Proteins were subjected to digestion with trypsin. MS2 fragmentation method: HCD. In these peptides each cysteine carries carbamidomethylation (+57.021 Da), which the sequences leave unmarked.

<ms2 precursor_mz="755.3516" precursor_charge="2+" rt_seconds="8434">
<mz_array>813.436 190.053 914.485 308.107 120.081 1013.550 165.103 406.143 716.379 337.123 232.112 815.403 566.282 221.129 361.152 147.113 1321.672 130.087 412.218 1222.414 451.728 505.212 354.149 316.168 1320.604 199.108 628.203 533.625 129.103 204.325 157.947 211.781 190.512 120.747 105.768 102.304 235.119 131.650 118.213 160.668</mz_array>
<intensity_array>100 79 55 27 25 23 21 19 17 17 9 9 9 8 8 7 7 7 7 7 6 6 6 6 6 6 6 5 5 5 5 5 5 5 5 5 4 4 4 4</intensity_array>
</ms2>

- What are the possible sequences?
  [Acetyl]-M[Oxidation]FCVTPPELETK
Probability correct: 99%
Also possible: -

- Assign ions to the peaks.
  y1 at 147.11 | y6 at 716.38 | y7 at 813.44 | y8 at 914.49 | y9 at 1013.55 | b1 at 190.05 | b2 at 337.12 | y1-18 at 129.10 | y1-17 at 130.09 | int. TP at 199.11 | int. FC at 308.11 | int. CVT at 361.15 | int. PPELE at 566.28 | imm(F) at 120.08